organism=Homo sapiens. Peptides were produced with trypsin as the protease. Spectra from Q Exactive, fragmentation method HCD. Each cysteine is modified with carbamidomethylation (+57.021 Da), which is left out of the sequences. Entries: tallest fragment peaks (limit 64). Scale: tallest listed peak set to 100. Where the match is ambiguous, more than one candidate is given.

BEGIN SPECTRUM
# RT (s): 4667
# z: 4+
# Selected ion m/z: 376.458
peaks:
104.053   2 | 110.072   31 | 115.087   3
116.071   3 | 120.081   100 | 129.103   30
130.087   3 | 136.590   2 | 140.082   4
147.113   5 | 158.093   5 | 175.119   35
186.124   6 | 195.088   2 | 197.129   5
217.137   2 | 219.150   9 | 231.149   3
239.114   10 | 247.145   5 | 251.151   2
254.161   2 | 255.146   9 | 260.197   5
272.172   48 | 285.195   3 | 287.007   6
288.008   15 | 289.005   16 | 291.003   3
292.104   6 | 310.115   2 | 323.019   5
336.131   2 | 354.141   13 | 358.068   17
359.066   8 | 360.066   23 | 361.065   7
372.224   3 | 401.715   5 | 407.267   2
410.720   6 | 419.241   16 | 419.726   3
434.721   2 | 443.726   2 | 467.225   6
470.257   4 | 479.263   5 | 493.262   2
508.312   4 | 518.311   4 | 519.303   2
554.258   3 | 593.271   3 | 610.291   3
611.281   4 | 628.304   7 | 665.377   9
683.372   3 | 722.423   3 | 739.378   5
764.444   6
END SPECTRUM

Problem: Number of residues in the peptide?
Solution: 13 amino acid residues.

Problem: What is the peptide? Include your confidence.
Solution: HTDLSGKVFVFPR (99%)

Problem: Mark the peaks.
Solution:
ion	m/z
imm H	110.072
imm F	120.081
y2 2+	136.590
y1-NH3	158.093
y1	175.119
GK internal	186.124
VF-CO internal	219.150
b2	239.114
VF internal	247.145
y2-H2O	254.161
y2-NH3	255.146
y2	272.172
GKV internal	285.195
b3-H2O	336.131
b3	354.141
SGKV internal	372.224
b8-H2O 2+	410.720
y3	419.241
b8 2+	419.726
b4	467.225
b9 2+	493.262
y4	518.311
b5	554.258
b6-H2O	593.271
b6	611.281
y5	665.377
b7	739.378
y6	764.444